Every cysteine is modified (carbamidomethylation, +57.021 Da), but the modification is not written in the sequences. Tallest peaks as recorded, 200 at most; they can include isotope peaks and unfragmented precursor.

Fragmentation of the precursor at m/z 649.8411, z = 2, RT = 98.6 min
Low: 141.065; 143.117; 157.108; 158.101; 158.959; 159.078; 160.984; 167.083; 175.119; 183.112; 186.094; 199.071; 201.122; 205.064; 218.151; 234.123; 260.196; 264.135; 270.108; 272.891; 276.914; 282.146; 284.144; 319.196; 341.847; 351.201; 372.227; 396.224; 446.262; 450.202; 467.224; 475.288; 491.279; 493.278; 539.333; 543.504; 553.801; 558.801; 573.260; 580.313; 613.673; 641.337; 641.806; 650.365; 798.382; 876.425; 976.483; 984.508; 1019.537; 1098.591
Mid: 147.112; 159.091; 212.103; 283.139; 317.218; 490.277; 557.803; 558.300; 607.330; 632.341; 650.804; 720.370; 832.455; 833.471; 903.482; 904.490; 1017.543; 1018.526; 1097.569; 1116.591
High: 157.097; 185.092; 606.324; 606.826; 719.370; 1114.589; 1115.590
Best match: SPPNAISWEGLK
Confidence: 0.99
Runners-up: -
Formula: C59H91N15O18; Theoretical neutral mass: 1297.6667 Da; Mass error: +0.8 ppm; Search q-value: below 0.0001; Organism: Bdellovibrio bacteriovorus; Residues the ladder does not order: none
Annotated peaks: y10 at 1114.59 | a2 at 157.10 | y10 isotope at 1115.59 | y11++ at 606.32 | y11++ isotope at 606.83 | y6 at 719.37 | b2 at 185.09 | y7 at 832.46 | y10 2nd isotope at 1116.59 | y3 at 317.22 | internal PNA at 283.14 | y6 isotope at 720.37 | y9 at 1017.54 | y5 at 632.34 | y8 at 903.48 | y11++ 2nd isotope at 607.33 | internal PN at 212.10 | y1 at 147.11 | y10-NH3 at 1097.57 | y8 isotope at 904.49 | y10++ at 557.80 | imm(W) at 159.09 | y4 at 446.26 | b5 at 467.22 | internal PNAI at 396.22 | precursor-NH3++ at 641.34 | b6 at 580.31 | internal PPNAI at 493.28 | a2 isotope at 158.10 | internal PNA isotope at 284.14 | b3-H2O at 264.14 | b3 at 282.15 | internal IS-H2O at 183.11 | b5-NH3 at 450.20 | y2 at 260.20 | b2-H2O at 167.08 | internal IS at 201.12 | b2 isotope at 186.09

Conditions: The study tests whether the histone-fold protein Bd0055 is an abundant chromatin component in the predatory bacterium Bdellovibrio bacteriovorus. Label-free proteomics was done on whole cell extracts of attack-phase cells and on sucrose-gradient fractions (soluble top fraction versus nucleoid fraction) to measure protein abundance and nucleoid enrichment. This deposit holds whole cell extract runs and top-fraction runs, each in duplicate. The sample: organism: Bdellovibrio bacteriovorus; material: cells; extract: whole cell extract; method: Q Exactive, HCD, 120 min gradient. Peptides were produced with trypsin as the protease. Fragmented by HCD.